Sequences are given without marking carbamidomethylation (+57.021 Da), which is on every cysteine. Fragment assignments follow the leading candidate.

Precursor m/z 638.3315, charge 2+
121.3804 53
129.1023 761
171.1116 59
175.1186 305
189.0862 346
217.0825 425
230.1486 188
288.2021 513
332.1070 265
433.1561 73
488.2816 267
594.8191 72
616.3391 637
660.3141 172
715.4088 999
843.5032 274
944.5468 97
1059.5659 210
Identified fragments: 175.1186 -> y1 +R, 288.2021 -> y2 +L, 488.2816 -> y4 +AE, 616.3391 -> y5 +Q, 715.4088 -> y6 +V, 843.5032 -> y7 +K, 944.5468 -> y8 +T, 594.8191 -> y10^2+ +ED, 217.0825 -> b2 +SE, 332.1070 -> b3 +D, 433.1561 -> b4 +T, 660.3141 -> b6 +KV, 189.0862 -> a2, 230.1486 -> internal-TK
Best candidate: SEDTKVQAELR, 99%
PTMs: none | Formula: C52H90N16O21 | Monoisotopic mass: 1274.6466 Da | Explained intensity: 81% | Bonds covered: 9 of 10 | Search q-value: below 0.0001 | Order taken from the database: A8-E9

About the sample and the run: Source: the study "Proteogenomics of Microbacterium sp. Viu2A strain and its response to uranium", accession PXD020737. Source species: Microbacterium sp. Sample details: strain: Viu2A. Digestion was done with trypsin. Data were collected on Q Exactive HF.